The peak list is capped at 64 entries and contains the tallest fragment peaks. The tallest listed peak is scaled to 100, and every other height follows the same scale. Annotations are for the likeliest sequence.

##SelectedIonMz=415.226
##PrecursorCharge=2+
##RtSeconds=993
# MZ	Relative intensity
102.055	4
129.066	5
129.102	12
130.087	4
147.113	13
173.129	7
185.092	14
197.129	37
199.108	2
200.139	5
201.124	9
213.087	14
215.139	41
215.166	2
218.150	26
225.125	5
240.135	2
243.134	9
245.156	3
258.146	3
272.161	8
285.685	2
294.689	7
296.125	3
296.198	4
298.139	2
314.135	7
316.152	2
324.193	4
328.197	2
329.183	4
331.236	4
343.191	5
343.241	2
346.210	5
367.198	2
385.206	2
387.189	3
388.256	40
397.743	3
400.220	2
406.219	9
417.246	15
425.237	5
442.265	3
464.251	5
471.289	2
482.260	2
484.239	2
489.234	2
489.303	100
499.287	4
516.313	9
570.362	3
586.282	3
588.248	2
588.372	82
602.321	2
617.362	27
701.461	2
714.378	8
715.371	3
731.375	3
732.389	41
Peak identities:
  129.102 y(1)-H2O
  130.087 y(1)-NH3
  147.113 y(1)
  185.092 a(2)
  200.139 y(2)-H2O
  201.124 y(2)-NH3
  213.087 b(2)
  218.150 y(2)
  272.161 internal TVA
  296.125 b(3)-H2O
  298.139 internal DTV-H2O
  314.135 b(3)
  316.152 internal DTV
  328.197 y(3)-H2O
  329.183 y(3)-NH3
  346.210 y(3)
  387.189 internal DTVA
  400.220 y(4)-NH3
  406.219 p-H2O++
  417.246 y(4)
  484.239 b(5)
  499.287 y(5)-NH3
  516.313 y(5)
  617.362 y(6)
  714.378 y(7)-H2O
  732.389 y(7)
Top candidate: PDTVAQAK
Est. probability: 99%
Other contenders: -
Calculated mass: 828.4341 Da
Bonds covered: 7 of 7
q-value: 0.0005
Specificity: one end was not made by the enzyme
Order taken from the database: none

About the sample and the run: The study covers Nitratidesulfovibrio vulgaris str. Hildenborough and Methanococcus maripaludis S2. Sample conditions: treatment: monoculture; material: whole cells; medium: CCMA medium, anaerobic, 37 °C; time: stationary phase. Proteins were cut into peptides with trypsin. Note that the data were acquired on Orbitrap Exploris 480 with HCD fragmentation.